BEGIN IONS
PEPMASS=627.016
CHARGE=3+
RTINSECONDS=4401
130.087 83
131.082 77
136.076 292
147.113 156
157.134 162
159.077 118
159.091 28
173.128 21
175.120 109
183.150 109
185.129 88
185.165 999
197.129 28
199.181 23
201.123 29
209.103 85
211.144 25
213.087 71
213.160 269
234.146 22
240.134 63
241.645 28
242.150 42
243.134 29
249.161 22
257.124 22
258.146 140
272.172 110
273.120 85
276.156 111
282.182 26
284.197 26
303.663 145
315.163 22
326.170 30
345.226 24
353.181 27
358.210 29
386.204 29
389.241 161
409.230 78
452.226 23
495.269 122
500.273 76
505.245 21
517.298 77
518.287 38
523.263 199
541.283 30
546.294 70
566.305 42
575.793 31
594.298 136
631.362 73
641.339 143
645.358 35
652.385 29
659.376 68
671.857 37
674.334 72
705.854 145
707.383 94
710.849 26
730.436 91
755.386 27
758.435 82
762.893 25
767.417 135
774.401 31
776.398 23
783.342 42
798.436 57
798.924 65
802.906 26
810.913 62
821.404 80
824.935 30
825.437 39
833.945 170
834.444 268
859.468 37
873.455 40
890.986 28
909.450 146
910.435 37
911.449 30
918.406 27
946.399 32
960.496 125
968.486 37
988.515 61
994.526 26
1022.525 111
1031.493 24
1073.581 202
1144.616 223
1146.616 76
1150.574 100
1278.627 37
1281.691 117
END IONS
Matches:
#1 VIASGGIHALSDLQQLEK [99%]
Formula: C82H139N23O27
Explained intensity: 52%
Backbone bonds with an ion: 13 of 17
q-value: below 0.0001
Protein match: 1-(5-phosphoribosyl)-5-[(5-phosphoribosylamino)methylideneamino] imidazole-4-carboxamide isomerase (hisA, Q8DTR2)
Protein's organism: Streptococcus mutans
Observed mass: 1878.026 Da
Peaks accounted for:
a2: 185.17
b2: 213.16
y16²⁺ isotope: 834.44
y10: 1144.62
y9: 1073.58
y16²⁺: 833.95
IA-CO internal: 157.13
y3: 389.24
y1: 147.11
y11²⁺: 641.34
y2-H2O: 258.15
y8: 960.50
AS internal: 159.08
y11: 1281.69
y2: 276.16
IA internal: 185.13
HA internal: 209.10
ASGG internal: 273.12
y1-NH3: 130.09
y6: 758.44
y4: 517.30
AS-CO internal: 131.08
y4-NH3: 500.27
y15²⁺: 798.44
LQ internal: 242.15
y7: 873.46
y16-NH3²⁺: 825.44
y5: 645.36
y16-H2O²⁺: 824.94
LS internal: 201.12
LE internal: 243.13
b3: 284.20
QQ internal: 257.12
LS-CO internal: 173.13

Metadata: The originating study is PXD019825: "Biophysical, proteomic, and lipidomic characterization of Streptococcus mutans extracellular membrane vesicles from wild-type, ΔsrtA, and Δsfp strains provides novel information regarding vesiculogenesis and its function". The sample material stems from Streptococcus mutans serotype C. Conditions of this sample: material: cytoplasmic membrane; medium: Terleckyj defined medium; genotype: wild type. The proteins had been digested by trypsin. Instrument of acquisition: Q Exactive HF.